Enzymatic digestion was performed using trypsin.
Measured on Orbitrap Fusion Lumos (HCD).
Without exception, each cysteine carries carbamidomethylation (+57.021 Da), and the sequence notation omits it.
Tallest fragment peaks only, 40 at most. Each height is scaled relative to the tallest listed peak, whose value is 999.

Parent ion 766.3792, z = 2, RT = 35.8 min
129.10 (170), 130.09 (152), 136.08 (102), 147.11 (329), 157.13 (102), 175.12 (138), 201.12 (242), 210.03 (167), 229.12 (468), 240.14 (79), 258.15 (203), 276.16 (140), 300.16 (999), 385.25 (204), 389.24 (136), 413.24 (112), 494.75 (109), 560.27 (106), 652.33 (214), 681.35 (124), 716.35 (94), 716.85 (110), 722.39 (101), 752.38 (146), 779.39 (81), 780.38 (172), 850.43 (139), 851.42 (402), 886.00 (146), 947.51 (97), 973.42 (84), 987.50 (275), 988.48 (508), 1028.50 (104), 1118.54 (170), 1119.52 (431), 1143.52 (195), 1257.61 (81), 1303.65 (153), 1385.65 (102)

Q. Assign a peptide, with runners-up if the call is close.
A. VEAIMHAFEN[Deamidated]LEK
P(correct): 0.99

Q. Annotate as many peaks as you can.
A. y1 = 147.11; y2 = 276.16; y3 = 389.24; y6 = 780.38; y7 = 851.42; y8 = 988.48; y8^2 = 494.75; y9 = 1119.52; y9^2 = 560.27; y11 = 1303.65; y11^2 = 652.33; y12^2 = 716.85; b2 = 229.12; b3 = 300.16; b4 = 413.24; b6 = 681.35; b7 = 752.38; b9 = 1028.50; b10 = 1143.52; b12 = 1385.65; y1-18 = 129.10; y1-17 = 130.09; y2-18 = 258.15; a2 = 201.12; a4 = 385.25

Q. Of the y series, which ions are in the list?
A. y1, y2, y3, y6, y7, y8, y9, y11 and y12.